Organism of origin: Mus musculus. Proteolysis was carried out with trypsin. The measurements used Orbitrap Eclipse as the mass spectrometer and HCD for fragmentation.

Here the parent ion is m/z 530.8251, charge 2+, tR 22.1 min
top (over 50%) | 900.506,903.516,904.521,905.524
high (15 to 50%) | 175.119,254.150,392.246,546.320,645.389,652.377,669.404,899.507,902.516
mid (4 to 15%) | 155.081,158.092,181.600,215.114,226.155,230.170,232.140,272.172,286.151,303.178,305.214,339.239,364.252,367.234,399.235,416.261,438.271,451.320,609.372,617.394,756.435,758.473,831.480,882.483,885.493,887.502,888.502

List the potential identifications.
[TMTpro]-SPGVLAGR (prob. 99%)

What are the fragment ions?
175.119	y1
232.140	y2
303.178	y3
416.261	y4
669.404	y7
392.246	b1
546.320	b3
645.389	b4
758.473	b5
158.092	y1-17
215.114	y2-17
286.151	y3-17
399.235	y4-17
652.377	y7-17
364.252	a1
617.394	a4
254.150	PGV internal
367.234	PGVL internal
438.271	PGVLA internal
305.214	tag ion

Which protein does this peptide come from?
Nicotinate-nucleotide pyrophosphorylase [carboxylating] (Qprt, Q91X91), residues 50 to 57.

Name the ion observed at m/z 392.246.
What appears at m/z 392.246 is b1, namely the first residue (S), charge 1+.

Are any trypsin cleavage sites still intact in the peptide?
Zero missed sites.

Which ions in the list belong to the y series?
y1, y2, y3, y4 and y7.